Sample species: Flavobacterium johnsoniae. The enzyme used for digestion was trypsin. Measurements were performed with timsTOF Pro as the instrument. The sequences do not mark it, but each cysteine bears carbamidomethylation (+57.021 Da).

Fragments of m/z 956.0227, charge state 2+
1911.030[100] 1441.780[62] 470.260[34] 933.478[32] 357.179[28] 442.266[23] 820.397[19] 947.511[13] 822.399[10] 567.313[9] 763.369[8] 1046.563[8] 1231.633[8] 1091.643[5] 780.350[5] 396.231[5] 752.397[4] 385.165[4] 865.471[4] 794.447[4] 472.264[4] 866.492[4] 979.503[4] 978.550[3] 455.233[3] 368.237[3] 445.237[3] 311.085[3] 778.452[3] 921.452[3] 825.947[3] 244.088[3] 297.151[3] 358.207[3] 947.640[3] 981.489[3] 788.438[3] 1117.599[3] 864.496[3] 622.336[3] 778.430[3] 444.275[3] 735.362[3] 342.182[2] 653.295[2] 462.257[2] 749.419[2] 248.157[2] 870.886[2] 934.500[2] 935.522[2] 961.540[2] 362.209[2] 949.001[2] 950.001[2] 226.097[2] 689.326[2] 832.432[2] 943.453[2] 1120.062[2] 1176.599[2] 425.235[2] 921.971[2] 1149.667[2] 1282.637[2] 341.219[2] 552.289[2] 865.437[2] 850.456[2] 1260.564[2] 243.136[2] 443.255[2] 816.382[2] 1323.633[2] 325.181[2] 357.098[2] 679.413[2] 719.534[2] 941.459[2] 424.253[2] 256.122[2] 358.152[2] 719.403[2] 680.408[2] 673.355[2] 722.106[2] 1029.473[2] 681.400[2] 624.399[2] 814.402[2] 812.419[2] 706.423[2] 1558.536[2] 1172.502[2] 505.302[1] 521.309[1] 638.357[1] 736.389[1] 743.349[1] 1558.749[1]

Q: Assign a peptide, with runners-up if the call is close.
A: LENIPINAIIGGNFSNPK (prob. 99%)

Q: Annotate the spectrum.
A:
- 358.207: y3
- 445.237: y4
- 763.369: y7
- 820.397: y8
- 933.478: y9
- 1046.563: y10
- 1117.599: y11
- 1231.633: y12
- 1441.780: y14
- 243.136: b2
- 357.179: b3
- 470.260: b4
- 567.313: b5
- 680.408: b6
- 794.447: b7
- 865.471: b8
- 978.550: b9
- 1091.643: b10
- 689.326: y6-NH3
- 825.947: y16-H2O^2
- 961.540: b9-NH3
- 442.266: a4
- 947.511: p-NH3^2
- 1911.030: p
- 341.219: internal IIGG

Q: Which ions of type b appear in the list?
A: b2, b3, b4, b5, b6, b7, b8, b9 and b10.

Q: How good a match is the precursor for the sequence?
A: Expected m/z 956.0204; deviation +2.5 ppm.

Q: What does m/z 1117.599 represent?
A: Identity of m/z 1117.599: y11 - the last 11 residues (AIIGGNFSNPK), charge 1+.

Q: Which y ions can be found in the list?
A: y3, y4, y7, y8, y9, y10, y11, y12 and y14.